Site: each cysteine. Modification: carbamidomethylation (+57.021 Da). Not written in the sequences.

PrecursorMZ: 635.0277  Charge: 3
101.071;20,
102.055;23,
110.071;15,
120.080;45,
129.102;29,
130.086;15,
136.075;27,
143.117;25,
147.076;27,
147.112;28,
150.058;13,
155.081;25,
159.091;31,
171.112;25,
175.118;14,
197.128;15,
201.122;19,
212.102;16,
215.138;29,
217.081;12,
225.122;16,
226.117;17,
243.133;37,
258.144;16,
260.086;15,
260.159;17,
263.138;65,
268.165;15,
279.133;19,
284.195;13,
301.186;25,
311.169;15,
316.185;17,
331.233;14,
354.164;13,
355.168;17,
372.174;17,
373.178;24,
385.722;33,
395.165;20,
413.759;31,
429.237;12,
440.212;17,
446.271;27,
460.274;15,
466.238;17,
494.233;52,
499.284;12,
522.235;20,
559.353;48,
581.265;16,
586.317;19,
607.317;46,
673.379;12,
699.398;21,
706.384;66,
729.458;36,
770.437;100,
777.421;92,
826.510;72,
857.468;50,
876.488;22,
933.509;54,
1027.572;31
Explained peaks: immonium E at 102.06, immonium H at 110.07, y1-18 at 129.10, y1-17 at 130.09, VA-28 internal at 143.12, y1 at 147.11, VA internal at 171.11, y2-17 at 201.12, PN internal at 212.10, EL-28 internal at 215.14, EL-18 internal at 225.12, EL internal at 243.13, GLS internal at 258.14, IVA internal at 284.20, PNV internal at 311.17, y3 at 331.23, y7^2 at 385.72, b4 at 395.17, y8^2 at 429.24, PNVE internal at 440.21, y4 at 460.27, a5 at 466.24, b5 at 494.23, b6 at 607.32, y6 at 673.38, b7 at 706.38, y7 at 770.44, b8 at 777.42, y8 at 857.47, b9 at 876.49, b10 at 933.51, y10 at 1027.57
Possible identities:
1) AADHVIVAVGLSPNVELAK | almost certain
Modified residues: none
Elemental formula: C85H143N23O26
Monoisotopic mass: 1902.0575 Da
Bond coverage: 13 of 18
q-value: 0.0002
Protein match: Apoptosis-inducing factor 1, mitochondrial-like (LOC116299883, A0A6P8I7A9)
Peptide ends: one end was not made by the enzyme
Order not fixed by the main ion series: A1-H4, N14-V15, L17-A18

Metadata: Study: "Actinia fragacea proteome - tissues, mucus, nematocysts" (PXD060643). Species sampled: Actinia fragacea. Sample conditions: extract: SDT buffer protein extract, trypsin digest. Cleavage enzyme: trypsin. The experiment used Q Exactive HF as its mass spectrometer.